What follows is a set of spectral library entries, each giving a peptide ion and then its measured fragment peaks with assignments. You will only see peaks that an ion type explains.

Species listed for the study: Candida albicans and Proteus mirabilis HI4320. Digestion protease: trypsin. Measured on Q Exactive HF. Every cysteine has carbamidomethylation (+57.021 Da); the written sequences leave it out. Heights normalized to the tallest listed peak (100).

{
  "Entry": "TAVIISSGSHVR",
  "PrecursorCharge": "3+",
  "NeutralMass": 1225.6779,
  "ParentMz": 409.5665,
  "peaks": [[143.118, 8.31, "int AV-28"], [145.097, 100.00, "a2"], [158.092, 4.03, "y1-17"], [171.112, 5.34, "int AV"], [173.092, 60.40, "b2"], [173.128, 11.20, "int IS-28"], [175.119, 38.43, "y1"], [185.165, 45.65, "int VI-28"], [199.180, 27.25, "int II-28"], [201.123, 5.96, "int IS"], [213.160, 14.82, "int VI"], [227.175, 6.52, "int II"], [254.154, 3.28, "b3-18"], [272.163, 9.85, "b3"], [274.187, 9.53, "y2"], [282.119, 11.90, "int GSH"], [394.222, 4.10, "y3-17"], [411.246, 8.03, "y3"], [498.276, 4.80, "y4"], [642.330, 27.47, "y6"], [711.348, 5.85, "y7-18"], [729.363, 85.60, "y7"], [825.420, 4.08, "y8-17"], [842.449, 32.15, "y8"]]
}
Reliability: 99%

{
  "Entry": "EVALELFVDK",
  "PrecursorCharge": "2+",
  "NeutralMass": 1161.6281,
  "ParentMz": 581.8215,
  "peaks": [[120.081, 61.87, "imm F"], [129.103, 22.08, "y1-18"], [130.087, 18.90, "y1-17"], [147.113, 26.86, "y1"], [157.134, 17.47, "int AL-28"], [185.130, 19.38, "int AL"], [201.123, 100.00, "a2"], [215.138, 13.24, "int LE-28"], [229.118, 18.19, "b2"], [243.133, 25.17, "int LE"], [262.141, 33.74, "y2"], [282.145, 16.87, "b3-18"], [314.173, 17.65, "int ALE"], [361.206, 27.08, "y3"], [508.276, 14.86, "y4"], [621.360, 22.42, "y5"]]
}
Reliability: 99%

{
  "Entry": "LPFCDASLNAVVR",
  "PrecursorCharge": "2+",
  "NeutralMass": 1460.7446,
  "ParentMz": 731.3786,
  "peaks": [[120.081, 100.00, "imm F"], [158.092, 10.60, "y1-17"], [175.119, 77.59, "y1"], [183.150, 72.07, "a2"], [211.144, 46.56, "b2"], [217.134, 81.84, "int PF-28"], [245.129, 42.70, "int PF"], [274.188, 25.12, "y2"], [308.108, 13.83, "int FC"], [358.213, 14.82, "b3"], [520.188, 14.65, "int PFCD"], [558.335, 22.90, "y5"], [671.421, 12.15, "y6"], [758.446, 39.38, "y7"], [829.486, 58.59, "y8"], [944.508, 45.87, "y9"], [1104.542, 73.00, "y10"], [1251.601, 39.28, "y11"]]
}
Reliability: 99%

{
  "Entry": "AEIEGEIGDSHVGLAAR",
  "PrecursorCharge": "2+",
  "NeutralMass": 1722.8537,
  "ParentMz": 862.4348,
  "peaks": [[173.092, 44.15, "a2"], [175.119, 65.36, "y1"], [201.087, 100.00, "b2"], [215.137, 25.26, "int EI-28"], [243.134, 23.81, "int EI"], [487.300, 65.63, "y5"], [586.366, 30.90, "y6"], [810.462, 83.28, "y8"], [982.499, 93.01, "y10"], [1095.582, 39.45, "y11"], [1281.657, 36.23, "y13"]]
}
Reliability: 99%

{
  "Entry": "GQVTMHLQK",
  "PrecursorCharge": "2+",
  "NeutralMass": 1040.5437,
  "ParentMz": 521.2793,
  "peaks": [[129.102, 44.07, "y1-18"], [130.087, 22.88, "y1-17"], [147.113, 21.96, "y1"], [158.092, 11.00, "a2"], [169.061, 60.40, "b2-17"], [186.087, 100.00, "b2"], [257.163, 12.62, "a3"], [258.143, 17.07, "y2-17"], [275.171, 10.98, "y2"], [320.172, 5.58, "y5-17^2"], [352.145, 6.75, "int TMH-18"], [370.154, 49.27, "int TMH"], [379.208, 9.45, "y6^2"], [382.190, 9.60, "int MHL"], [388.256, 18.33, "y3"], [469.220, 18.82, "int VTMH"], [525.318, 22.94, "y4"], [656.357, 13.20, "y5"], [757.403, 19.18, "y6"], [856.474, 11.43, "y7"]]
}
Reliability: 99%

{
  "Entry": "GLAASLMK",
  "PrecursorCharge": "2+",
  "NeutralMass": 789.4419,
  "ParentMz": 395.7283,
  "peaks": [[129.103, 15.66, "y1-18"], [130.087, 13.07, "y1-17"], [143.082, 9.38, "int AA"], [143.118, 100.00, "a2"], [147.113, 20.67, "y1"], [171.113, 23.18, "b2"], [173.129, 9.36, "int SL-28"], [183.113, 9.45, "int SL-18"], [201.123, 11.13, "int SL"], [212.104, 11.37, "int AAS-18"], [230.113, 16.17, "int AAS"], [242.149, 2.87, "b3"], [254.149, 8.23, "int ASL-18"], [260.144, 3.48, "y2-18"], [272.161, 5.34, "int ASL"], [278.154, 24.69, "y2"], [343.198, 5.94, "int LAAS"], [391.237, 5.51, "y3"], [478.267, 10.42, "y4"], [549.306, 11.28, "y5"], [620.344, 23.02, "y6"]]
}
Reliability: 99%